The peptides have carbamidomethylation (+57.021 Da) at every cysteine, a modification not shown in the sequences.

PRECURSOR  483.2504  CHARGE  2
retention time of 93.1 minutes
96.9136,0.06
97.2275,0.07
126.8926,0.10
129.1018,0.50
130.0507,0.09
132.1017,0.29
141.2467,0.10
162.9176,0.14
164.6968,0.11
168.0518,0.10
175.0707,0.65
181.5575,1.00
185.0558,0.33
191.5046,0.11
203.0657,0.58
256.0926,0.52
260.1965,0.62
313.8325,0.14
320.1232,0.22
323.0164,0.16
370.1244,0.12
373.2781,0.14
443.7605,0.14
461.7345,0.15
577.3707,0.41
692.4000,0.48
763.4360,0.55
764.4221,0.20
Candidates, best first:
1. DSADGFLKI	0.99
Monoisotopic mass: 964.4866 Da
Matched intensity: 59%
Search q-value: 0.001
Protein match: Serotransferrin (TF, Q29443)
Protein positions: 320-328
Neutral mass: 964.486 Da
Cleavage: one end was not made by the enzyme
Matched peaks: 132.1017 (y1), 260.1965 (y2), 373.2781 (y3), 577.3707 (y5), 692.4000 (y6), 763.4360 (y7), 203.0657 (b2), 185.0558 (b2-H2O), 256.0926 (b3-H2O), 175.0707 (a2), 320.1232 (int DGF)

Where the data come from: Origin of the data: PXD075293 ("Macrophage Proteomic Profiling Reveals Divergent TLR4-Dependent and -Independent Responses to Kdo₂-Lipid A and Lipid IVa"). Species: Mus musculus. Conditions of this sample: strain: immortalized bone-marrow-derived macrophages (iBMDM); material: cells; genotype: AOAH knockout; treatment: Pam3CSK4 priming then transfected Kdo2-lipid A (double stimulation); time: 6 h priming then 24 h transfection. For digestion, trypsin was used. Precursors were fragmented using HCD; instrument: LTQ Orbitrap Elite.